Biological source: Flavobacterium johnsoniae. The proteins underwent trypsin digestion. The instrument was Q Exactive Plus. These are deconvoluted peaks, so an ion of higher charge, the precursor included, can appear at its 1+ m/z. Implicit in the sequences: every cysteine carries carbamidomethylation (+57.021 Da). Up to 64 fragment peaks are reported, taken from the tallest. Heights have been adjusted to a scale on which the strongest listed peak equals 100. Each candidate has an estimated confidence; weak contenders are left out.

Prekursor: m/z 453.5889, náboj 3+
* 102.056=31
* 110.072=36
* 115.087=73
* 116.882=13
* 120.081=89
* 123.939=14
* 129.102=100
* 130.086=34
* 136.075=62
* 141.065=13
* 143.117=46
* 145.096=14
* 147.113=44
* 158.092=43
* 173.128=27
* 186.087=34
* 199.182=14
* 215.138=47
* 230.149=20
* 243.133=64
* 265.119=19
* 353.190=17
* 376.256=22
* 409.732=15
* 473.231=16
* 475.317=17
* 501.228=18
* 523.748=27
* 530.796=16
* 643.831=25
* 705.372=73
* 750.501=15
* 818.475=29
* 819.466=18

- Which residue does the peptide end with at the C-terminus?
  Lysine (K).

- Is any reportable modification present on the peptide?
  None.

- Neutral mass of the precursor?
  A neutral mass of 1357.745 Da follows from (m/z − 1.00728) × 3.

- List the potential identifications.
  #1 NALEIIDDVTKK (very strong)

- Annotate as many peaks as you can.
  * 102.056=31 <Imm-E>
* 110.072=36 <unassigned>
* 115.087=73 <unassigned>
* 116.882=13 <unassigned>
* 120.081=89 <unassigned>
* 123.939=14 <unassigned>
* 129.102=100 <y1-H2O>
* 130.086=34 <y1-NH3>
* 136.075=62 <unassigned>
* 141.065=13 <unassigned>
* 143.117=46 <unassigned>
* 145.096=14 <unassigned>
* 147.113=44 <y1>
* 158.092=43 <a2>
* 173.128=27 <unassigned>
* 186.087=34 <b2>
* 199.182=14 <unassigned>
* 215.138=47 <unassigned>
* 230.149=20 <unassigned>
* 243.133=64 <unassigned>
* 265.119=19 <unassigned>
* 353.190=17 <y6++>
* 376.256=22 <y3>
* 409.732=15 <y7++>
* 473.231=16 <unassigned>
* 475.317=17 <y4>
* 501.228=18 <unassigned>
* 523.748=27 <unassigned>
* 530.796=16 <y9++>
* 643.831=25 <unassigned>
* 705.372=73 <y6>
* 750.501=15 <unassigned>
* 818.475=29 <y7>
* 819.466=18 <unassigned>

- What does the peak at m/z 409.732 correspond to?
  m/z 409.732: y7++, the last 7 residues (IDDVTKK), charge 2+.